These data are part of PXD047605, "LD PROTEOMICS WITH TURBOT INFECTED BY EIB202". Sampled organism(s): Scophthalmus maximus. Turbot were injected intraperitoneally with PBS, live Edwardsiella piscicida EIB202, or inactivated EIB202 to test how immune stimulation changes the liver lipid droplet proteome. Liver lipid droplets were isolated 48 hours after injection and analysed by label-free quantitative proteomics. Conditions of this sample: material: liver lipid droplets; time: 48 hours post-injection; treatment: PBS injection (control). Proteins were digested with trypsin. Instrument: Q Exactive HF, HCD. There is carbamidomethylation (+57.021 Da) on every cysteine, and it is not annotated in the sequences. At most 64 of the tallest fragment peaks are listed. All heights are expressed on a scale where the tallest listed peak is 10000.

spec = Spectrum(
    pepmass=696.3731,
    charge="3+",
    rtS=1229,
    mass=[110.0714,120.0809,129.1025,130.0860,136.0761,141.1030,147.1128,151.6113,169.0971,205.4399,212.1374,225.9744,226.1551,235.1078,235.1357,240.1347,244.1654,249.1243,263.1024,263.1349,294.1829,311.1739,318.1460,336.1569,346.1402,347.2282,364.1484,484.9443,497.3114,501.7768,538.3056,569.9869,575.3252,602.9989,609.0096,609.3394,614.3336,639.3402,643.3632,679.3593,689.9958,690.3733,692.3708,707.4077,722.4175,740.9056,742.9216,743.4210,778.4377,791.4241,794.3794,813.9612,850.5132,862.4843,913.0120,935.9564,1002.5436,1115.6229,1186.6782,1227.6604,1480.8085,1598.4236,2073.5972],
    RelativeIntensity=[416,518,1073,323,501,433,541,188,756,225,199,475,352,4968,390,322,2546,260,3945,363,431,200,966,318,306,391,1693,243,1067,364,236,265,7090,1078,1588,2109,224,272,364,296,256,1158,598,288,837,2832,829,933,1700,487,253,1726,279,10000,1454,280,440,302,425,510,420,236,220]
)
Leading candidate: DFTPAAAQVAHQKPQPGVPK, 99%
Chemical formula: C94H147N27O27; Backbone bonds with an ion: 14 of 19; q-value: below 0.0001; From protein: Death-associated protein (DAP, A0A2U9CW29); Residues: 74-93; Observed mass: 2086.097 Da; Order taken from the database: D1-F2, H11-Q12, P14-Q15, P16-V18
Identified fragments: 110.0714: imm H, 120.0809: imm F, 129.1025: y1-H2O, 130.0860: y1-NH3, 141.1030: int PA-CO, 147.1128: y1, 169.0971: int PA, 226.1551: y2-H2O, 235.1078: a2, 240.1347: int PAA, 244.1654: y2, 249.1243: int FT, 263.1024: b2, 311.1739: int PAAA, 336.1569: a3, 346.1402: b3-H2O, 364.1484: b3, 497.3114: y5, 575.3252: y17³⁺, 609.0096: y18³⁺, 609.3394: y18³⁺+i, 643.3632: y12²⁺, 690.3733: parent-H2O³⁺, 707.4077: y13²⁺, 722.4175: y7, 742.9216: y14²⁺, 743.4210: y14²⁺+i, 778.4377: y15²⁺, 813.9612: y16²⁺, 850.5132: y8, 862.4843: y17²⁺, 913.0120: y18²⁺, 1115.6229: y10, 1186.6782: y11